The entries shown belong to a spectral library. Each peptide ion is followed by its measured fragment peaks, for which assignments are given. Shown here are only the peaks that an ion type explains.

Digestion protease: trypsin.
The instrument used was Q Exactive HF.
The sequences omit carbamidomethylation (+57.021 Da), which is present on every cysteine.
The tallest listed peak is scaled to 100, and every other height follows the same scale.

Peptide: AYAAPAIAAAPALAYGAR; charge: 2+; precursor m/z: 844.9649
<pre>
136.0759(16) (imm(Y)),
141.1024(13) (int AP-28),
169.0974(52) (int AP),
175.1193(11) (y1),
185.1290(4) (int AI),
207.1130(25) (a2),
214.1195(4) (int AAA),
235.1079(65) (b2),
240.1347(16) (int AAP),
256.1658(3) (int AIA),
282.1816(30) (int PAI),
303.1765(3) (y3),
306.1452(100) (b3),
311.1717(18) (int AAPA),
327.2024(4) (int AIAA),
349.1856(5) (a4),
353.2187(26) (int APAI),
377.1828(14) (b4),
403.1984(7) (int YAAP),
424.2560(20) (int PAIAA),
445.2455(4) (y9^2),
466.2435(3) (y4),
474.2344(5) (b5),
495.2943(18) (int PAIAAA),
516.2825(3) (y11^2),
537.2802(5) (y5),
545.2709(7) (b6),
658.3588(6) (b7),
729.3980(4) (b8),
800.4368(4) (b9),
801.4287(5) (y8-17),
818.4534(74) (y8),
889.4894(35) (y9),
960.5275(48) (y10),
1031.5657(74) (y11),
1144.6488(22) (y12),
1215.6880(12) (y13),
1312.7404(82) (y14),
1383.7770(4) (y15),
1454.8254(3) (y16),
1455.8182(3) (y16+i)
</pre>
Confidence: very strong